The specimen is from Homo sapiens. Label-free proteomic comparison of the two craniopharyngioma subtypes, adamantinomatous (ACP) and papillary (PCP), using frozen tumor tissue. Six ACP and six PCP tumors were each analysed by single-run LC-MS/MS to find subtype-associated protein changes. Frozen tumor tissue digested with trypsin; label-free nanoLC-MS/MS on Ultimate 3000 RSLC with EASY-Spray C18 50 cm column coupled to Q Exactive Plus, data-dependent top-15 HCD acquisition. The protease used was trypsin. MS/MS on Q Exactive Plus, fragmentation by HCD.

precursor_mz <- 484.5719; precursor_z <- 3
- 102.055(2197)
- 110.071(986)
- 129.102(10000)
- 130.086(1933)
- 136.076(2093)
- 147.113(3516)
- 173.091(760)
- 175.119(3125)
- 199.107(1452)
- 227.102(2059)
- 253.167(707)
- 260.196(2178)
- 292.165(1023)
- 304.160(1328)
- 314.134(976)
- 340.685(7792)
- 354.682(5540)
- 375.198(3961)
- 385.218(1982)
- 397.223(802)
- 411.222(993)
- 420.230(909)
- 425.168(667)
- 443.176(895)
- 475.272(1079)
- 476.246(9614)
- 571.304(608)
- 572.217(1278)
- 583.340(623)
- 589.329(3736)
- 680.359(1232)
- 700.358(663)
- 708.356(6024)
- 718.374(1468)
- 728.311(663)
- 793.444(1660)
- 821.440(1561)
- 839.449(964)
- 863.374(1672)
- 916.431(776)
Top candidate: YKPESEELTAER [99%]
Modified residues: none
Calculated mass: 1450.6940 Da
Intensity explained: 38%
Bonds covered: 7 of 11
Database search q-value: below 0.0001
Source protein: Protein disulfide-isomerase (P4HB, P07237)
Protein positions: 327-338
Measured neutral mass: 1450.694 Da
Order not shown by the fragments: Y1-K2, P3-E6
Identified fragments: y1 (175.119), y2 (304.160), y3 (375.198), y4 (476.246), y5 (589.329), y6 (718.374), b2 (292.165), b7 (863.374), y6-H2O (700.358), y8-H2O (916.431), internal PES (314.134), internal PESE (443.176), internal PESEE (572.217), immonium E (102.055), immonium Y (136.076)